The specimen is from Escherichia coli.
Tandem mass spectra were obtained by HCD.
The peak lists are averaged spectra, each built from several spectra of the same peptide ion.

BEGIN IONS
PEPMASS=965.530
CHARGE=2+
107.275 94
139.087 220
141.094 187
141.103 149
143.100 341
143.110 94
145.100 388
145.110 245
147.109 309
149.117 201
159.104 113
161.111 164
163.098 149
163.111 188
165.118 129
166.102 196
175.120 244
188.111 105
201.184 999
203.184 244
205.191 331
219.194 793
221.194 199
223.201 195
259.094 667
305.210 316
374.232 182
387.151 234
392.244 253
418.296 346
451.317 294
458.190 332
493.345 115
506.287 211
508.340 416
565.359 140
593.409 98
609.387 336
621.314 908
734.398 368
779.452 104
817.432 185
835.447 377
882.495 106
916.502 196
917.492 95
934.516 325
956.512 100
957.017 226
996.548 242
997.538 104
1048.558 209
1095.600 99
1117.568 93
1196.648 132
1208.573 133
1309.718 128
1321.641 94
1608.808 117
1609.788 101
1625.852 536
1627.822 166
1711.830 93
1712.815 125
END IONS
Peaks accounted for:
* 451.317 = y1 +K[iTRAQ8plex]
* 508.340 = y2 +G
* 609.387 = y3 +T
* 882.495 = y5 +C[Carbamidomethyl]L
* 996.548 = y6 +N
* 1095.600 = y7 +V
* 1196.648 = y8 +T
* 392.244 = b1 +[iTRAQ8plex]-S
* 506.287 = b2 +N
* 621.314 = b3 +D
* 734.398 = b4 +L
* 835.447 = b5 +T
* 934.516 = b6 +V
* 1048.558 = b7 +N
* 1208.573 = b8 +C[Carbamidomethyl]
* 817.432 = b5-H2O
* 916.502 = b6-H2O
* 917.492 = b6-NH3
* 956.512 = precursor-H2O 2+
* 957.017 = precursor-NH3 2+
* 305.210 = cleaved tag
* 997.538 = y6 isotope
Top candidate: [iTRAQ8plex]-SNDLTVNC[Carbamidomethyl]LTGK[iTRAQ8plex]
Probability correct: 99%
Monoisotopic mass: 1929.0451 Da
From protein: Large ribosomal subunit assembly factor BipA (bipA, P0DTT0)
Protein's organism: Escherichia coli
Stretches of unproven order: none